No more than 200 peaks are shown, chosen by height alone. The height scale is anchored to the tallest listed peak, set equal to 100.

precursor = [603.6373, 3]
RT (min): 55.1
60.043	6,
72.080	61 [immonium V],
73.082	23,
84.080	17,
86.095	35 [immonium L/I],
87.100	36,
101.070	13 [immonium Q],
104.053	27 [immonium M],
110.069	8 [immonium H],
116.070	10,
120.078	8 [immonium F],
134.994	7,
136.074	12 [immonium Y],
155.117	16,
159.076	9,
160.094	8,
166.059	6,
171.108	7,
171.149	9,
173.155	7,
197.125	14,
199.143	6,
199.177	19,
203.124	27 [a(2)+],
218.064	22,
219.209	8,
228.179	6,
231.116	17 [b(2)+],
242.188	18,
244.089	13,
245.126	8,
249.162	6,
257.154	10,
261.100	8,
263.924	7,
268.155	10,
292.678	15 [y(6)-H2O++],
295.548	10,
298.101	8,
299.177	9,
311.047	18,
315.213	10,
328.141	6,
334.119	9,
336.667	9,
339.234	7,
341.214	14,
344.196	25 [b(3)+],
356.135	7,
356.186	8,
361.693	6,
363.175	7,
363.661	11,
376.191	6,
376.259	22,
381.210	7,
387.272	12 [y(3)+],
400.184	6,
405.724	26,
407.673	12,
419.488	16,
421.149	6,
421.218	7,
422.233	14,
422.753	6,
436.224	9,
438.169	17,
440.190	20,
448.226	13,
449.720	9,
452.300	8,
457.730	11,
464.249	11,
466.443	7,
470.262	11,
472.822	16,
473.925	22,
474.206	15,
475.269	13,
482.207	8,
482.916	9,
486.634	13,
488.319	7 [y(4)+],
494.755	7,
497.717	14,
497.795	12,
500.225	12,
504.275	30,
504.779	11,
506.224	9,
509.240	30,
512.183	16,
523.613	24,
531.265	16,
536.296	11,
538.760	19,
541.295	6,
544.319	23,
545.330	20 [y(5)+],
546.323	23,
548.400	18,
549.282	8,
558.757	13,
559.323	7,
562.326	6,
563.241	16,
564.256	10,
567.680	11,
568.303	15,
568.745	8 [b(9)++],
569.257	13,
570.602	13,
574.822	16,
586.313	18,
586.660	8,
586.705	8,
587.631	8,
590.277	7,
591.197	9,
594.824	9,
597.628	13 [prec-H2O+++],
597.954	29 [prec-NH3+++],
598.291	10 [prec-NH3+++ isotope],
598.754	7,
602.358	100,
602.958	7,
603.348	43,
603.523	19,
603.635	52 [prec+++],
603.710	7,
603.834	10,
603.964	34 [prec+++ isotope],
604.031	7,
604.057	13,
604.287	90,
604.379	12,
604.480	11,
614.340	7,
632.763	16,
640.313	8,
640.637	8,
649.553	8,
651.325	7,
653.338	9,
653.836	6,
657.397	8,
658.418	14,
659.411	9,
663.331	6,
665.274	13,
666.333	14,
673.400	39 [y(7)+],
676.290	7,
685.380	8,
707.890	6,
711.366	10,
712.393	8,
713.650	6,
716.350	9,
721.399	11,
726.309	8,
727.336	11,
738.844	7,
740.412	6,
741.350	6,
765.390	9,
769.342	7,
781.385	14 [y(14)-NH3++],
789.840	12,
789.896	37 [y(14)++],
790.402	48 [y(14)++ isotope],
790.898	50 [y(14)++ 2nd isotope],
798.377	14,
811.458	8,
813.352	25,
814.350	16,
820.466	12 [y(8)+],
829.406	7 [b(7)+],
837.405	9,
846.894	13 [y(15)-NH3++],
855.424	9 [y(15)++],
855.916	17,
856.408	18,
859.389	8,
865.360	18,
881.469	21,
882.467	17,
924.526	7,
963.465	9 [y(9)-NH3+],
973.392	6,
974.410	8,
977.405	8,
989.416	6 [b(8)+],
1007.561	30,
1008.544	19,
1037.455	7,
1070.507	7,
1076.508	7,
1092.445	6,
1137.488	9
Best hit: VMLYHQGC[Carbamidomethyl]FAGGTVLR - fairly confident, 90%
PTMs: carbamidomethylation on C8
Calculated monoisotopic mass: 1807.8862 Da
Precursor mass error: +2.1 ppm
Cleavages seen: 9 of 15
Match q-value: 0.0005
Observed mass: 1807.890 Da

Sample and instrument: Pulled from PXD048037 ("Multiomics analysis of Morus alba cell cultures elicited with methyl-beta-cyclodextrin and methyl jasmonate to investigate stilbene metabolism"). Organism: Morus alba. Conditions of this sample: material: suspension culture cells; extract: total protein, phenol extraction, tryptic digest; time: 72 h. Enzyme: trypsin. Instrument: 6550 iFunnel Q-TOF LC/MS, CID.